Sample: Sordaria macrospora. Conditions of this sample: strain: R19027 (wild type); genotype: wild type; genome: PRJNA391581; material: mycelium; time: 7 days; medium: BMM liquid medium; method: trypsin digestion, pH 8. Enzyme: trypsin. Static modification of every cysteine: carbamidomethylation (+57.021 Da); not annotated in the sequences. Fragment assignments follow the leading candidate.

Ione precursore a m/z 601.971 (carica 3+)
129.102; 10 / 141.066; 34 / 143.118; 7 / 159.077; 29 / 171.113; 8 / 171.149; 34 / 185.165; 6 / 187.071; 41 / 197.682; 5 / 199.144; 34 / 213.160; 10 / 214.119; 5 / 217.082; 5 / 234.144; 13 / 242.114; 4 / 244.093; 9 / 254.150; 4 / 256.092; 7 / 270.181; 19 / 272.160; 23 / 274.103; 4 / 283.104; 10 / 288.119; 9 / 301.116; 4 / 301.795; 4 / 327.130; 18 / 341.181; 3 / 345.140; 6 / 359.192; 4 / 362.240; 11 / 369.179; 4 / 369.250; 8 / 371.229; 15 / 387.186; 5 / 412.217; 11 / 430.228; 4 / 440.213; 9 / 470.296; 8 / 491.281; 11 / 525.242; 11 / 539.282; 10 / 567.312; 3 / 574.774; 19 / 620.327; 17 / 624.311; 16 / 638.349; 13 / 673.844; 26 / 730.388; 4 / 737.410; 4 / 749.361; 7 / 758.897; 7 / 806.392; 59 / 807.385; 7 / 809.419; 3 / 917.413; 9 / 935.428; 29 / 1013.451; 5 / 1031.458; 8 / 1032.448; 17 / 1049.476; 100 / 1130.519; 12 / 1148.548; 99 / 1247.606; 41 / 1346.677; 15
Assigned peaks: 234.144 (y2); 362.240 (y3); 491.281 (y4); 620.327 (y5); 749.361 (y6); 806.392 (y7); 935.428 (y8); 1049.476 (y9); 525.242 (y9^2); 1148.548 (y10); 574.774 (y10^2); 1247.606 (y11); 624.311 (y11^2); 1346.677 (y12); 673.844 (y12^2); 730.388 (y13^2); 758.897 (y14^2); 809.419 (y15^2); 187.071 (b2); 288.119 (b3); 345.140 (b4); 129.102 (y1-H2O); 917.413 (y8-H2O); 1031.458 (y9-H2O); 1032.448 (y9-NH3); 1130.519 (y10-H2O); 327.130 (b4-H2O); 440.213 (b5-H2O); 539.282 (b6-H2O); 638.349 (b7-H2O); 737.410 (b8-H2O); 159.077 (a2); 143.118 (int. GI-CO); 171.113 (int. GI); 171.149 (int. VV-CO); 185.165 (int. IV-CO); 199.144 (int. VV); 213.160 (int. IV); 214.119 (int. VN); 217.082 (int. DT); 244.093 (int. NE); 254.150 (int. TGI-H2O); 256.092 (int. DTG-H2O); 270.181 (int. GIV); 272.160 (int. TGI); 274.103 (int. DTG); 283.104 (int. NEG-H2O); 301.116 (int. NEG); 369.179 (int. EEK-H2O); 369.250 (int. GIVV); 371.229 (int. TGIV); 387.186 (int. EEK)
Match: ADTGIVVVNEGEEEKSK
Match confidence: confident, 99%
Theoretical neutral mass: 1802.8898 Da; Bond coverage: 14 of 16; Organism: Sordaria macrospora; Precursor neutral mass: 1802.891 Da; Order not fixed by the main ion series: A1-D2, S16-K17